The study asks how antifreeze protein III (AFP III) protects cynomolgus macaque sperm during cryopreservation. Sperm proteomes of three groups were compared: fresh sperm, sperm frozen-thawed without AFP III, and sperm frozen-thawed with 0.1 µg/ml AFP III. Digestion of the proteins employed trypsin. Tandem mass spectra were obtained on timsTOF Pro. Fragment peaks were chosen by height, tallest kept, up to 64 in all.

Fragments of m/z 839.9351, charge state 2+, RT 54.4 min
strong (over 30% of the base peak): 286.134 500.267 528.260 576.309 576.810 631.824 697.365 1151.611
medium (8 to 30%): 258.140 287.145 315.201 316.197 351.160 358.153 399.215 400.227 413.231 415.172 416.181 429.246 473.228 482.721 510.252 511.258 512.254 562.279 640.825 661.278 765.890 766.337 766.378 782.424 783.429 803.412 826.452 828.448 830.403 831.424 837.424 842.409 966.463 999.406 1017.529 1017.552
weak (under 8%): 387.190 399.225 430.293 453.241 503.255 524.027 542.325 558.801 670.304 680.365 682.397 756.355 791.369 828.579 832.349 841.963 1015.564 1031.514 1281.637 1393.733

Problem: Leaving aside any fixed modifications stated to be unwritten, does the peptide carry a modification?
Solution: The answer is no.

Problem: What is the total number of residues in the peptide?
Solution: Length: 15 residues.

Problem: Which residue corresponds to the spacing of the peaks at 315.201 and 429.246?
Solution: Spacing 114.045 -> asparagine (N), residue mass 114.043.

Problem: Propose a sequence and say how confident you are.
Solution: DGLLEPEVFHLNPAK - 0.99

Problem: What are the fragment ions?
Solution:
ion	m/z
y3	315.201
y4	429.246
y5	542.325
y7	826.452
y10	1151.611
y10++	576.309
y11++	640.825
y12	1393.733
y12++	697.365
y14++	782.424
b3	286.134
b4	399.225
b5	528.260
y11-H2O++	631.824
b5-H2O	510.252
a3	258.140
a5	500.267
precursor-NH3++	831.424
int FHLN	512.254

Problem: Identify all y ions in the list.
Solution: y3, y4, y5, y7, y10, y11, y12 and y14.

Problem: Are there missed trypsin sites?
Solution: None present.

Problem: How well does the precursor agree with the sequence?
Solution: Theory gives m/z 839.9436; the error is then -10.1 ppm.

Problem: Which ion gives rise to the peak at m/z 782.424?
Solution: The ion observed at m/z 782.424 is y14++. It represents the last 14 residues (GLLEPEVFHLNPAK), charge 2+.